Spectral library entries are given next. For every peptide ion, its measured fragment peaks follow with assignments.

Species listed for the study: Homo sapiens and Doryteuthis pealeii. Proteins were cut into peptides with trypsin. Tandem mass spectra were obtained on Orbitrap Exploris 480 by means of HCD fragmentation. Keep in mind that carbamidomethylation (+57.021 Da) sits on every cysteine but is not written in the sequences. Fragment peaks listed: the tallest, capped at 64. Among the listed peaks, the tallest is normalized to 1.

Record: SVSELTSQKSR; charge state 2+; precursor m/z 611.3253
(129.10,0.054)
(159.11,1.000) [a_2]
(171.08,0.017) [internal-TS-H2O]
(173.13,0.105)
(175.12,0.092) [y_1]
(187.11,0.386) [b_2]
(189.09,0.068) [internal-TS]
(199.07,0.027) [internal-SE-H2O]
(201.12,0.033)
(215.14,0.030) [internal-LT]
(217.08,0.199) [internal-SE]
(240.13,0.012)
(244.09,0.013)
(256.13,0.060) [b_3-H2O]
(262.15,0.063) [y_2]
(274.14,0.099) [b_3]
(312.15,0.012) [internal-SEL-H2O]
(330.17,0.054) [internal-SEL]
(353.70,0.040) [y_6²⁺]
(357.18,0.026)
(367.16,0.018)
(375.19,0.022) [a_4]
(385.17,0.116) [b_4-H2O]
(390.24,0.059) [y_3]
(399.19,0.015)
(401.23,0.023) [y_7-H2O²⁺]
(403.18,0.072) [b_4]
(410.24,0.096) [y_7²⁺]
(413.20,0.017)
(431.21,0.022) [internal-SELT]
(465.75,0.036) [y_8-H2O²⁺]
(474.76,0.059) [y_8²⁺]
(480.24,0.012)
(488.27,0.021)
(491.26,0.019)
(498.26,0.021) [b_5-H2O]
(502.24,0.013)
(509.27,0.041) [y_9-H2O²⁺]
(511.25,0.036)
(518.27,0.323) [y_9²⁺]
(567.81,0.034) [y_10²⁺]
(588.31,0.020) [y_5-NH3]
(602.32,0.035) [precursor-H2O²⁺]
(605.34,0.290) [y_5]
(617.30,0.013)
(618.36,0.018)
(662.36,0.013)
(688.37,0.024) [y_6-H2O]
(689.36,0.026) [y_6-NH3]
(706.38,0.617) [y_6]
(733.38,0.015)
(801.46,0.020) [y_7-H2O]
(802.44,0.020) [y_7-NH3]
(819.47,0.384) [y_7]
(930.50,0.023) [y_8-H2O]
(931.49,0.017) [y_8-NH3]
(934.46,0.023)
(948.51,0.172) [y_8]
(1004.47,0.020)
(1017.53,0.055) [y_9-H2O]
(1018.52,0.049) [y_9-NH3]
(1021.49,0.061)
(1035.44,0.015)
(1035.54,0.805) [y_9]
Estimated confidence: almost certain, 99%